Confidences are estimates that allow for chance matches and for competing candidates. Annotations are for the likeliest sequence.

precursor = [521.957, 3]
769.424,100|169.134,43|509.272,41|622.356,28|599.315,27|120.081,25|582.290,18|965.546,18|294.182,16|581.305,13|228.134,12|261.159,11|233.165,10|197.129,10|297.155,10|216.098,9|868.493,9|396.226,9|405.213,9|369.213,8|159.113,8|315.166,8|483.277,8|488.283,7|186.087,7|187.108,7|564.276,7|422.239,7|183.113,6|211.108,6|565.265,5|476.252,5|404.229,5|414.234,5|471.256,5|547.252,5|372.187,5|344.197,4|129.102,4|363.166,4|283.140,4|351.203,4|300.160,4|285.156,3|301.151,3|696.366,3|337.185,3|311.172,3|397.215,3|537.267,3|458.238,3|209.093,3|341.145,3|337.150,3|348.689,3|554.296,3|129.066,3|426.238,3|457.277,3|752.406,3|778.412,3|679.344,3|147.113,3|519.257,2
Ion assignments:
m/z 120.081: imm F
m/z 129.102: y1-H2O+
m/z 147.113: y1+
m/z 159.113: SV-CO internal
m/z 169.134: PV-CO internal
m/z 186.087: GQ internal
m/z 187.108: SV internal
m/z 197.129: PV internal
m/z 211.108: b2-NH3+
m/z 216.098: SQ internal
m/z 228.134: b2+
m/z 233.165: FL-CO internal
m/z 261.159: FL internal
m/z 283.140: GQP internal
m/z 285.156: VGQ internal
m/z 294.182: y2+
m/z 297.155: b3-H2O+
m/z 301.151: NSV internal
m/z 315.166: b3+
m/z 344.197: PVF internal
m/z 363.166: SQF internal
m/z 372.187: SVGQ internal
m/z 396.226: b4-H2O+
m/z 404.229: y3-H2O+
m/z 405.213: y3-NH3+
m/z 414.234: b4+
m/z 422.239: y3+
m/z 426.238: y7-NH3++
m/z 457.277: PVFL internal
m/z 471.256: b5+
m/z 476.252: FLSQ internal
m/z 483.277: y8++
m/z 509.272: y4+
m/z 581.305: b6-H2O+
m/z 582.290: b6-NH3+
m/z 599.315: b6+
m/z 622.356: y5+
m/z 679.344: b7-NH3+
m/z 696.366: b7+
m/z 769.424: y6+
m/z 778.412: b8-NH3+
m/z 868.493: y7+
m/z 965.546: y8+
Candidates:
  LNSVGQPVFLSQFK - 99%
Elemental formula: C73H114N18O20 | Calculated mass: 1562.8457 Da | Share of listed intensity explained: 86% | Source protein: Methyltransferase-like protein 22 (METTL22, Q9BUU2) | Measured neutral mass: 1562.849 Da

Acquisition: Biological source: Homo sapiens. The proteins underwent trypsin digestion. Which fragmentation method? HCD.